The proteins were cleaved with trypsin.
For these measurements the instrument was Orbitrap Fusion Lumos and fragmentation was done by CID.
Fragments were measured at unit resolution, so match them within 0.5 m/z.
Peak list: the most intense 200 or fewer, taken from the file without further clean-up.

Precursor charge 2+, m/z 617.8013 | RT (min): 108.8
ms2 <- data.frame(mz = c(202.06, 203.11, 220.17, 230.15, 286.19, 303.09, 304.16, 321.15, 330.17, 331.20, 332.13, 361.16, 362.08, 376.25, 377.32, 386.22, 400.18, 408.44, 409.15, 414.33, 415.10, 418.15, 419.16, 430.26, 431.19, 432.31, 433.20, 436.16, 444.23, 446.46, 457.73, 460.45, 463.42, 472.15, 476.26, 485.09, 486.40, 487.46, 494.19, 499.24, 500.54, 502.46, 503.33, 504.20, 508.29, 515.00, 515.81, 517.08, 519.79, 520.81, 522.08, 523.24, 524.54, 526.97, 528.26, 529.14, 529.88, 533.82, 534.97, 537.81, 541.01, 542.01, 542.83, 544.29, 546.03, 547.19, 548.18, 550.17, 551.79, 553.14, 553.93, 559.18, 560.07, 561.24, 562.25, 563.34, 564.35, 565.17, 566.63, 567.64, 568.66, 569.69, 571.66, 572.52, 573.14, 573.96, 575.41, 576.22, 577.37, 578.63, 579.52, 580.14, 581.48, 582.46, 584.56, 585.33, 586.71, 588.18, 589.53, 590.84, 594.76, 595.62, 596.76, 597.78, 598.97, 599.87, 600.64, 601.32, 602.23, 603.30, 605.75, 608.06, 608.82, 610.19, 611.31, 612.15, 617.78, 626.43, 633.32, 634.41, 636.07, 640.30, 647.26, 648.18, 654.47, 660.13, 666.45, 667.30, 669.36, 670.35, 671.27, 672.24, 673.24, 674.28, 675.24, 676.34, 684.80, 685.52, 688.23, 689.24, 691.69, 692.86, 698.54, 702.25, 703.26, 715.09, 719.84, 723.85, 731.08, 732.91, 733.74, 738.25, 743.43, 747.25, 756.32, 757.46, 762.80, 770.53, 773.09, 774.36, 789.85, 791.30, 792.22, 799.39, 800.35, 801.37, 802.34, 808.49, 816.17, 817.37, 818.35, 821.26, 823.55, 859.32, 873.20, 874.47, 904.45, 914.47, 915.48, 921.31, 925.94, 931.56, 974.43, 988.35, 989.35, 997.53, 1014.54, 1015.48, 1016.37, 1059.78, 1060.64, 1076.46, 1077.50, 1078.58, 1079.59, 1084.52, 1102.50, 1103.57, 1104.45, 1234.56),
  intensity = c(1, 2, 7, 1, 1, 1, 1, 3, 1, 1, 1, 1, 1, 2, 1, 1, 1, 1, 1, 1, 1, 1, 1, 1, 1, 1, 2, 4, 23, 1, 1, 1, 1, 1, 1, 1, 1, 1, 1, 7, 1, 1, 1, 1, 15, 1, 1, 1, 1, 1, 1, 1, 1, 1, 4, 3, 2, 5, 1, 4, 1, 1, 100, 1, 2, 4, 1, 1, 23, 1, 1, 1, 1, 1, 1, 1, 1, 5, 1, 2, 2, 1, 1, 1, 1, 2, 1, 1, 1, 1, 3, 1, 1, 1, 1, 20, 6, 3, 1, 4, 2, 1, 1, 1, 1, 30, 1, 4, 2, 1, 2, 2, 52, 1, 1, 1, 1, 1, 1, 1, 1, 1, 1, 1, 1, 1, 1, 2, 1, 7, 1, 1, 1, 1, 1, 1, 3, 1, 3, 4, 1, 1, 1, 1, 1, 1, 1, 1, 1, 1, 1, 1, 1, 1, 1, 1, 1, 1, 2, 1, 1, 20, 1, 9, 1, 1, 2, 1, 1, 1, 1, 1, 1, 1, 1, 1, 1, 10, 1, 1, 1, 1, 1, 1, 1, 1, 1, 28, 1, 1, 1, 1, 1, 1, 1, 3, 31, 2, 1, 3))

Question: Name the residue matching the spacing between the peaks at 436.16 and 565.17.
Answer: The spacing comes out at 129.01. That corresponds to glutamate (E), residue mass 129.04.

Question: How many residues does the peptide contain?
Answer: Peptide length = 9 residues.

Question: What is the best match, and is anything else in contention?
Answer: (tmt)-TLPEEDTSN - 0.99

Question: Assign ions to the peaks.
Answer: 203.11 = y2-NH3, 220.17 = y2, 321.15 = y3, 436.16 = y4, 444.23 = b2, 547.19 = y5-H2O, 548.18 = y5-H2O 13C, 565.17 = y5, 608.82 = parent-H2O^2, 670.35 = b4, 671.27 = b4 13C, 791.30 = y7, 792.22 = y7 13C, 799.39 = b5, 800.35 = b5 13C, 914.47 = b6, 915.48 = b6 13C, 1015.48 = b7, 1016.37 = b7 13C, 1084.52 = b8-H2O, 1102.50 = b8, 1103.57 = b8 13C

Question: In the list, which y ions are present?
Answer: y2, y3, y4, y5 and y7.

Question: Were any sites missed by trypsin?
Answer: No missed sites.